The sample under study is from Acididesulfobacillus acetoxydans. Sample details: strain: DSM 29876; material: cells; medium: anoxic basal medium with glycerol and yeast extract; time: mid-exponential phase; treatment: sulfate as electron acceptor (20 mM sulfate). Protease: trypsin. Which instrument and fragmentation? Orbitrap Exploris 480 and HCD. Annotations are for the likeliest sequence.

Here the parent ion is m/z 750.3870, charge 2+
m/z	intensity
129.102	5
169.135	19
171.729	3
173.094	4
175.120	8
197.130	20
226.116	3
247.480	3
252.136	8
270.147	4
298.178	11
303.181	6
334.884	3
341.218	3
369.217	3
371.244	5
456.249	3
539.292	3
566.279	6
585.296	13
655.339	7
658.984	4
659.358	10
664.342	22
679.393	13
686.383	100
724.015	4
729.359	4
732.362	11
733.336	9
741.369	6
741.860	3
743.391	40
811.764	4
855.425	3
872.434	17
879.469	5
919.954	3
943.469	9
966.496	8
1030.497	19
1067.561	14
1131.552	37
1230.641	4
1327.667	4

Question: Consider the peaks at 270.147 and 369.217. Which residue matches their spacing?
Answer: Spacing 99.070 -> valine (V), residue mass 99.068.

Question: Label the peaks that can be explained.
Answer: 175.12 (y1) | 371.24 (y3) | 743.39 (y6) | 872.43 (y7) | 943.47 (y8) | 1030.50 (y9) | 1131.55 (y10) | 566.28 (y10(2+)) | 1230.64 (y11) | 1327.67 (y12) | 664.34 (y12(2+)) | 173.09 (b2) | 270.15 (b3) | 369.22 (b4) | 679.39 (y6-CH4SO) | 855.43 (y7-NH3) | 879.47 (y8-CH4SO) | 1067.56 (y10-CH4SO) | 655.34 (y12-H2O(2+)) | 252.14 (b3-H2O) | 539.29 (b6-H2O) | 341.22 (a4) | 741.37 (p-H2O(2+)) | 741.86 (p-NH3(2+)) | 169.14 (int. PV-CO) | 197.13 (int. PV) | 298.18 (int. TPV) | 456.25 (int. PVTSA)

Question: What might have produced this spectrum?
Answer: ATPVTSAEPQM(ox)PVR
Confidence: near certain, 99%

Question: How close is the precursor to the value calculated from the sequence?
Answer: Using the theoretical m/z of 750.3798, one obtains an error of +9.6 ppm.

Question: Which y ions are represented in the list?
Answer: y1, y3, y6, y7, y8, y9, y10, y11 and y12.

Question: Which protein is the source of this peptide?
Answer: Beta-defensin antibiotic antimicrobial defensin beta signal defensin bd-32 defb-32 (DEACI_2519, A0A8S0W8J0), residues 139 to 152; number of other genes with the same peptide: 1.

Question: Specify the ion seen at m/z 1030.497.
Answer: Peak m/z 1030.497 -> y9: the last 9 residues (SAEPQMPVR), charge 1+.